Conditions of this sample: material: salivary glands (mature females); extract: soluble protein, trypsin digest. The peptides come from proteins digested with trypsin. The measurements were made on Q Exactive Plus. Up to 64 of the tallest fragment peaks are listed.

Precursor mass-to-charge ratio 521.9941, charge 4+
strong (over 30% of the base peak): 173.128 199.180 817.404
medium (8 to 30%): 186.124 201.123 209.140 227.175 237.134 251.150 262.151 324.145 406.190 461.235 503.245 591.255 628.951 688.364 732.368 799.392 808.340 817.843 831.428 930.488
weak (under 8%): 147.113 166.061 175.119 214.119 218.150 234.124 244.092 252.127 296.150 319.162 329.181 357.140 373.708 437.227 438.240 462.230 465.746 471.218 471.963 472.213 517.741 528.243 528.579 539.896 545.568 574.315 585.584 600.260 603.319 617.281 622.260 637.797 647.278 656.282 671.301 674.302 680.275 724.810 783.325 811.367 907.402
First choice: SLIHWHEGQAN[Deamidated]HGNPSGDK
Assignment confidence: leaning
Also possible: SLIHWHEGQ[Deamidated]ANHGNPSGDK [doubtful]
Measured neutral mass: 2083.947 Da
Assigned peaks (best match): 173.128 a2, 201.123 b2, 503.245 y5, 591.255 y16³⁺, 628.951 y17³⁺, 817.843 y15²⁺, 406.190 y4, 147.113 y1, 724.810 y14²⁺, 674.302 y7, 357.140 int(PSGD), 545.568 y15³⁺, 656.282 y13²⁺, 437.227 int(IHW), 637.797 b11²⁺, 600.260 y6-NH3, 647.278 y13-H2O²⁺, 252.127 y5²⁺, 319.162 y3, 472.213 y17⁴⁺+i, 517.741 prec-NH3⁴⁺, 617.281 y6, 528.243 b14³⁺, 471.963 y17⁴⁺, 471.218 b12³⁺, 811.367 y8